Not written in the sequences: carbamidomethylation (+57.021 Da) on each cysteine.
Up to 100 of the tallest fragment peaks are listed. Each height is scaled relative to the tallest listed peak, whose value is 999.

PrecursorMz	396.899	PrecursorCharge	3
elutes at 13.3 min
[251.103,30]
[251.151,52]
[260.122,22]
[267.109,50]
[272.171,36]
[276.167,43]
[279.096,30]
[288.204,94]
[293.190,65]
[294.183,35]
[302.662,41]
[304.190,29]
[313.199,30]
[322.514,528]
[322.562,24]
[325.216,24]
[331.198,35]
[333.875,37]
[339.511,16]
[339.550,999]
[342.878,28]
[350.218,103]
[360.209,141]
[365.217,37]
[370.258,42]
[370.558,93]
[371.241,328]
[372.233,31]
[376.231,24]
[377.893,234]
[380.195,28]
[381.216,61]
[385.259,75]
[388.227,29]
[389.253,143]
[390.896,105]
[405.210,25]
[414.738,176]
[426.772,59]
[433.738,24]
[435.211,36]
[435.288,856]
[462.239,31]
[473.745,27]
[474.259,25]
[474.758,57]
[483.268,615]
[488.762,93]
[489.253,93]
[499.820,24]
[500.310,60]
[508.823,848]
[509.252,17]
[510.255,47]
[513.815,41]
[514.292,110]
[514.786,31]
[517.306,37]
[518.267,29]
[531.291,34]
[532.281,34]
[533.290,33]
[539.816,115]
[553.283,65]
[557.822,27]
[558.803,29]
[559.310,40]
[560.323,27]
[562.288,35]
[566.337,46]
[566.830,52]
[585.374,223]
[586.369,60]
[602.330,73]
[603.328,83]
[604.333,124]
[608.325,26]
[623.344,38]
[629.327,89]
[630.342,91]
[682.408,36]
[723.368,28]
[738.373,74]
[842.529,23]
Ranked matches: {"GDFKRPVTLR": 0.99}
Molecular formula: C53H89N17O14
Calculated monoisotopic mass: 1187.6775 Da
Intensity explained: 48%
Bonds covered: 7 of 9
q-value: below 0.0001
Matched peaks: 288.204: y2, 293.190: y5^2, 302.662: b5^2, 339.550: y8^3, 371.241: y6^2, 377.893: y9^3, 389.253: y3, 390.896: precursor-H2O^3, 426.772: y7-NH3^2, 435.288: y7^2, 499.820: y8-H2O^2, 500.310: y8-NH3^2, 508.823: y8^2, 557.822: y9-NH3^2, 566.337: y9^2, 585.374: y5

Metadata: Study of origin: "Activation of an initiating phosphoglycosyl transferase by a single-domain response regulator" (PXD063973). Sample species: Myxococcus xanthus DK 1622. Conditions of this sample: strain: DK1622 background; material: cells. Proteolytic enzyme: trypsin. The instrument was Orbitrap Exploris 480, and the fragmentation method was HCD.